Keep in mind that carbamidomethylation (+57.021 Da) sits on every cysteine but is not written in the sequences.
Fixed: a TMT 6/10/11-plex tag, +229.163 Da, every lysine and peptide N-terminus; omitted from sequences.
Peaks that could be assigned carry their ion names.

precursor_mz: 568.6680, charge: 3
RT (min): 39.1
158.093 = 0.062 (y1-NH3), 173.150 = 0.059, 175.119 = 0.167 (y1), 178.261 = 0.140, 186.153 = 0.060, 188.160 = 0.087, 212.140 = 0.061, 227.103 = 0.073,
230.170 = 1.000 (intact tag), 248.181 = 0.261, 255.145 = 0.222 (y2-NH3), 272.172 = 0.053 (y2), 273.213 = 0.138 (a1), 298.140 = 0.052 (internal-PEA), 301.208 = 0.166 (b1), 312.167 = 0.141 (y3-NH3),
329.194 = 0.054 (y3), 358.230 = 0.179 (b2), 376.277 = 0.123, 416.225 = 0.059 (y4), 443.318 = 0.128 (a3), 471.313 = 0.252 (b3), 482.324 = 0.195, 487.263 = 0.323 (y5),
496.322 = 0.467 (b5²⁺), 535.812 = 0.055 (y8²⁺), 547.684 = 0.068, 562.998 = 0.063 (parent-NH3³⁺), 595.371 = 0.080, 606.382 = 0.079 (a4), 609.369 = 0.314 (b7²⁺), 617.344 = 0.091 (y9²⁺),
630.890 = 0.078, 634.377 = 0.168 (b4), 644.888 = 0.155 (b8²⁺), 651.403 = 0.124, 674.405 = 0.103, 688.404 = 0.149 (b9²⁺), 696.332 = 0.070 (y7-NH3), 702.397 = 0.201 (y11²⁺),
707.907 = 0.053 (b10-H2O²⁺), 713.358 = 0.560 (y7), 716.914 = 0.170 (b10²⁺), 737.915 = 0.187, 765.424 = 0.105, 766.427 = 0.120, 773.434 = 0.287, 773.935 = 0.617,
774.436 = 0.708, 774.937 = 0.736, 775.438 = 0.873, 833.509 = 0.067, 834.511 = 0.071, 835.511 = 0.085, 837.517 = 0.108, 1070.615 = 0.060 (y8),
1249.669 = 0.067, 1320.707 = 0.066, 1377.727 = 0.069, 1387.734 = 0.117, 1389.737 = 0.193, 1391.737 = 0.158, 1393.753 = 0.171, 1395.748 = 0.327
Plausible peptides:
- AGLYKPEASGPR, probability 0.99
PTMs: only the fixed ones
Calculated mass: 1702.9772 Da
Explained intensity: 46%
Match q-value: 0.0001
Observed mass: 1702.982 Da
Residues the ladder does not order: P6-E7

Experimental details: This sample is of Cricetulus griseus origin. The proteins had been digested by trypsin. Fragment spectra were generated by HCD and measured on Orbitrap Fusion Lumos.